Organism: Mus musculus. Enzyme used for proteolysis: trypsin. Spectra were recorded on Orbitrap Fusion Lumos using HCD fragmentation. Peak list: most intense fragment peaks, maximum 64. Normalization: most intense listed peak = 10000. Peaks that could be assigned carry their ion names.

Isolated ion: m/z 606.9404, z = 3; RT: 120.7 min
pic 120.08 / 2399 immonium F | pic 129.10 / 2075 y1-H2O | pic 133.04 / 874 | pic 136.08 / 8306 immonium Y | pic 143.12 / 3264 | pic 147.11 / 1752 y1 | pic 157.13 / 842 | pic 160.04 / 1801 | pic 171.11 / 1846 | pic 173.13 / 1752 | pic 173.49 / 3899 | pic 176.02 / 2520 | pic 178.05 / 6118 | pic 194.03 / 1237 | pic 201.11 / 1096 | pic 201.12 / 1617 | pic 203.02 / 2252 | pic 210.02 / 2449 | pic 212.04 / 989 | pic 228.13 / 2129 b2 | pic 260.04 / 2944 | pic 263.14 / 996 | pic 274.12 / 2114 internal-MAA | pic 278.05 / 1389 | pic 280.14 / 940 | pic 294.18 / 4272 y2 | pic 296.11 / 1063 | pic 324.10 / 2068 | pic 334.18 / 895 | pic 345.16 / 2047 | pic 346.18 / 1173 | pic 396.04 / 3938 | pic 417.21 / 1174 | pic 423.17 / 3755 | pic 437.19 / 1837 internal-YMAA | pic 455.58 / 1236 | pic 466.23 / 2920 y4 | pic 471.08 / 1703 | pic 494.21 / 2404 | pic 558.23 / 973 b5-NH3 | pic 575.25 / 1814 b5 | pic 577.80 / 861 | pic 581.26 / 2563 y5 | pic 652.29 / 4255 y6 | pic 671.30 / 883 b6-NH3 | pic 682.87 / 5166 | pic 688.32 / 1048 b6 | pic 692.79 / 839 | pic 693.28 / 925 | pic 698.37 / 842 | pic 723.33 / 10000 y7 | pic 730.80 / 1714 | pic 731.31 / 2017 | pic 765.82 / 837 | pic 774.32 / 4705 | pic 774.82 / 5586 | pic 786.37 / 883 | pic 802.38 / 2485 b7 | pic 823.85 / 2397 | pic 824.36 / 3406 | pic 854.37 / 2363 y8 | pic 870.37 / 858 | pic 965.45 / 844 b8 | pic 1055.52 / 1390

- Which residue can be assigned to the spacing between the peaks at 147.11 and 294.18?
  The gap is 147.07, which matches phenylalanine (F), residue mass 147.07.

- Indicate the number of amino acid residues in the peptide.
  It has 16 residues.

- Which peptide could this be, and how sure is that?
  * LNM[+15.9949]EAINYMAADGDFK	99%

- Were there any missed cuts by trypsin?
  The peptide contains none.

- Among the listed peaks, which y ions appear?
  y1, y2, y4, y5, y6, y7 and y8.

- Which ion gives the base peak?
  That peak, m/z 723.33, is y7: the last 7 residues (AADGDFK), charge 1+.